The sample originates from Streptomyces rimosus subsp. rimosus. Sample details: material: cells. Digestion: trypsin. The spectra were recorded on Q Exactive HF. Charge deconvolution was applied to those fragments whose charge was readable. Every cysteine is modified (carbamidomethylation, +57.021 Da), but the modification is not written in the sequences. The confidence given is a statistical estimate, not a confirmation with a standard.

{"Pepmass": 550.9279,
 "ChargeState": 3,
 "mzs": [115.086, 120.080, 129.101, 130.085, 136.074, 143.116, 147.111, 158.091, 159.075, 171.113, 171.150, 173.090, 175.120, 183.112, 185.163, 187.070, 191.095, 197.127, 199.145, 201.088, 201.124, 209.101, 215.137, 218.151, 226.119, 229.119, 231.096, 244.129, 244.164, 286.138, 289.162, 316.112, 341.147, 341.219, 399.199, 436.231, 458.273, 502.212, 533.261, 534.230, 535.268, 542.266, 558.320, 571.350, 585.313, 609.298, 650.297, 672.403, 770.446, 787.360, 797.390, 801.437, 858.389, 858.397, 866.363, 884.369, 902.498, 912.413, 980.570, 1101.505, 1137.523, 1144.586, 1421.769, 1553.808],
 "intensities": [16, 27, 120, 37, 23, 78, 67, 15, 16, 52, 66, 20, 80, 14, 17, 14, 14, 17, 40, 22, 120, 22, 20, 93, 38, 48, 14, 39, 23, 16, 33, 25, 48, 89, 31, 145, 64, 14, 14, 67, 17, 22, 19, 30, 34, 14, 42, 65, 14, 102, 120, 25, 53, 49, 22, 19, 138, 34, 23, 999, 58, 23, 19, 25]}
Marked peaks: y1 +R = 175.12, y5 = 585.31, y7 +PD = 797.39, y7^2 = 399.20, y8 +D = 912.41, y10 +PQ = 1137.52, b2 +DL = 229.12, y1-NH3 = 158.09, a2 = 201.12
Shortlist:
#1 DLLGDPQDPDSVHSR | fairly high
PTMs: none; Error: -1.6 ppm; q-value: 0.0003; Protein: Tyrocidine synthase 3 (tycC3, A0ABY3YY77); Location: 1184-1198; Organism: Streptomyces rimosus; Residues the ladder does not order: D1-L2, L3-D5, P6-Q7, P9-D10, S11-S14